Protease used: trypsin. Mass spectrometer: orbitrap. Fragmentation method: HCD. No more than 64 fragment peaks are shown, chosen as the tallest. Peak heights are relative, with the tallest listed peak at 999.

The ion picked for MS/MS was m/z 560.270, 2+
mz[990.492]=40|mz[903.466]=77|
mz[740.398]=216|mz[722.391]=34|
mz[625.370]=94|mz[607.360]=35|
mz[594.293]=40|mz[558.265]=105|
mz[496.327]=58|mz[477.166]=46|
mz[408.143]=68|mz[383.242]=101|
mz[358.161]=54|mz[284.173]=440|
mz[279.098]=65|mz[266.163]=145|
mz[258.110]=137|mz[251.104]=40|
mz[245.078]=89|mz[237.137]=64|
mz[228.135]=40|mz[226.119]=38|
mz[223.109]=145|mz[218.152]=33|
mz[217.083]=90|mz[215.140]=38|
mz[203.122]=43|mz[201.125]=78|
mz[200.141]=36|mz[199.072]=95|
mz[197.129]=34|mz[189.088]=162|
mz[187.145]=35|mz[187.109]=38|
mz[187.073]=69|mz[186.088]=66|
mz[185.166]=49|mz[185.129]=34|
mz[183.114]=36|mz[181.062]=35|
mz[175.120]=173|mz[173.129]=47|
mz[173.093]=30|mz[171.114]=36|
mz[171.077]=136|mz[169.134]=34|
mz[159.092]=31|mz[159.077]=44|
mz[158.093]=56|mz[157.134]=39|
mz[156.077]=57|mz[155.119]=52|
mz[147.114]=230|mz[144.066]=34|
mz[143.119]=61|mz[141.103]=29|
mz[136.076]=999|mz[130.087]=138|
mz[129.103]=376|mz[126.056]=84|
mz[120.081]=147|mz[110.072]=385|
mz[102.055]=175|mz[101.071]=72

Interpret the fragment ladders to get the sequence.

In neutral form, the 2+ precursor at m/z 560.270 has a mass of 1118.525 Da.

From a start of water plus a proton (19.018), the y ions read from the C-terminal end:
y1 147.114: +128.096 = K
y2 284.173: +137.059 = H
y3 383.242: +99.069 = V
y4 496.327: +113.085 = L/I
y5 625.370: +129.043 = E
y6 740.398: +115.028 = D
y7 903.466: +163.068 = Y
y8 990.492: +87.026 = S
Step from the final y ion to the whole peptide (MH+): 129.04 = E

ESYDELVHK, calculated mass 1118.524 Da, is the peptide that was matched. Note that the steps do not separate L from I.

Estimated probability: 99%
Ions assigned: y1 at 147.114; y2 at 284.173; y3 at 383.242; y4 at 496.327; y5 at 625.370; y6 at 740.398; y7 at 903.466; y8 at 990.492; b2 at 217.083; y1-H2O at 129.103; y1-NH3 at 130.087; y2-H2O at 266.163; y5-H2O at 607.360; y6-H2O at 722.391; b2-H2O at 199.072; b4-H2O at 477.166; a1 at 102.055; a2 at 189.088; int SY-CO at 223.109; int VH at 237.137; int DE at 245.078; int SY at 251.104; int YD at 279.098; int DEL at 358.161; int YDE at 408.143; Imm-H at 110.072; Imm-Y at 136.076